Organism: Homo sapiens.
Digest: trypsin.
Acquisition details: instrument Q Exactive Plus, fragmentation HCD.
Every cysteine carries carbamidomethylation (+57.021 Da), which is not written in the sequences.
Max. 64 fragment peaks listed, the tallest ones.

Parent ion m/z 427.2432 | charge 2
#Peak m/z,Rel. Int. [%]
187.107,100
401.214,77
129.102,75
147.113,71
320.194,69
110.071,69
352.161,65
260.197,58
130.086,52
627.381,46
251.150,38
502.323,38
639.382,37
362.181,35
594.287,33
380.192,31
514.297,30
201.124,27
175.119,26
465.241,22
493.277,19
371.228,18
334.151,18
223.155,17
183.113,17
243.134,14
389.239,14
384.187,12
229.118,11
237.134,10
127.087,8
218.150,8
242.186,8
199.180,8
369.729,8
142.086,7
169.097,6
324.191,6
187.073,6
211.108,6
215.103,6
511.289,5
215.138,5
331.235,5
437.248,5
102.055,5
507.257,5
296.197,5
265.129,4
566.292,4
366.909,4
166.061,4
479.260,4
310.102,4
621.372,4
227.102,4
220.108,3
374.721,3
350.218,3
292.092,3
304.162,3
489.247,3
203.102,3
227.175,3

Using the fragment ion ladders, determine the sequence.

The precursor's neutral mass is 852.472 Da, given m/z 427.2432 and charge 2+.

Here is the y series, read from the C-terminus and starting from water plus a proton (19.018):
y1 147.113: +128.095 = K
y2 260.197: +113.084 = L/I
y3 389.239: +129.042 = E
y4 502.323: +113.084 = L/I
y5 639.382: +137.059 = H
Difference between MH+ and the last y ion: 214.10 = a gap, perhaps D + V

b-ion ladder, read starting at the N-terminus, from a single proton (1.007):
b2 215.103: +214.096 = a gap, perhaps D + V
b3 352.161: +137.058 = H
b4 465.241: +113.080 = L/I
b5 594.287: +129.046 = E
MH+ - H2O - last b ion: 241.18 = a gap, perhaps K + L/I

That gives (214.096 Da)HLELK; these steps do not settle the rest. I and L are not distinguished.

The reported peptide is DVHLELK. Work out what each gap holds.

The gap of 214.096 is DV, calculated 214.095.
Total: 852.471 Da calculated, 852.472 Da from the precursor.

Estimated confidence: near certain
What each peak is: 102.055 imm E, 110.071 imm H, 129.102 y1-H2O, 130.086 y1-NH3, 147.113 y1, 187.107 a2, 215.103 b2, 215.138 LE-CO internal, 223.155 HL-CO internal, 237.134 VH internal, 242.186 y2-H2O, 243.134 LE internal, 251.150 HL internal, 260.197 y2, 320.194 y5++, 334.151 b3-H2O, 350.218 VHL internal, 352.161 b3, 362.181 HLE-H2O internal, 369.729 y6++, 371.228 y3-H2O, 380.192 HLE internal, 389.239 y3, 437.248 a4, 465.241 b4, 479.260 VHLE internal, 493.277 HLEL internal, 502.323 y4, 566.292 a5, 594.287 b5, 621.372 y5-H2O, 639.382 y5